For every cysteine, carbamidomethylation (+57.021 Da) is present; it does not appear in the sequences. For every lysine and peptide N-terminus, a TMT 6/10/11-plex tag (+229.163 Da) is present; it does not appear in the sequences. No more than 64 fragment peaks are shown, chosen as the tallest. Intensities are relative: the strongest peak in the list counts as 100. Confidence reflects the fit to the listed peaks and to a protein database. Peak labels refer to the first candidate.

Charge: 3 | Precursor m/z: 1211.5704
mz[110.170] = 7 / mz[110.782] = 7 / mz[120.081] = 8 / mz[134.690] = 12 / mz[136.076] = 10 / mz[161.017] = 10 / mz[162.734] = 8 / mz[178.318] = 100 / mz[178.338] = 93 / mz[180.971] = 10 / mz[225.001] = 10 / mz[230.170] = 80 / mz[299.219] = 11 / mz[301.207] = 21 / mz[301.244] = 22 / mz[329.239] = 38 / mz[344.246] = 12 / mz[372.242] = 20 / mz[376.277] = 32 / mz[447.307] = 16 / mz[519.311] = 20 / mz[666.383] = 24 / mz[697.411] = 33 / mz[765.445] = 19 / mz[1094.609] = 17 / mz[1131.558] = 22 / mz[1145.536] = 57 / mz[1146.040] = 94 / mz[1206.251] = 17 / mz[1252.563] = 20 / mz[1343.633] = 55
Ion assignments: 120.081 immonium F | 136.076 immonium Y | 230.170 tag ion | 301.207 b1 | 344.246 a2 | 372.242 b2 | 376.277 y1 | 447.307 y2 | 519.311 b3 | 666.383 b4 | 697.411 y4 | 765.445 b5 | 1094.609 b8 | 1131.558 y8 | 1145.536 b18²⁺ | 1146.040 b18²⁺ isotope | 1343.633 y10
Rank 1: AAFFVTLDETEEGYRSEDPDTSMDSYAK (0.90)
Monoisotopic mass: 3631.6918 Da
Precursor error: -0.7 ppm
Explained intensity: 60%
Protein match: Carnitine O-palmitoyltransferase 1, liver isoform (CPT1A, P50416)

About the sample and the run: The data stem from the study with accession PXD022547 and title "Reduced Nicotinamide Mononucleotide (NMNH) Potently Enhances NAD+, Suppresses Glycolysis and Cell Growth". This one is from Homo sapiens. Proteins were subjected to digestion with trypsin. These are HCD spectra acquired on Orbitrap Fusion Lumos.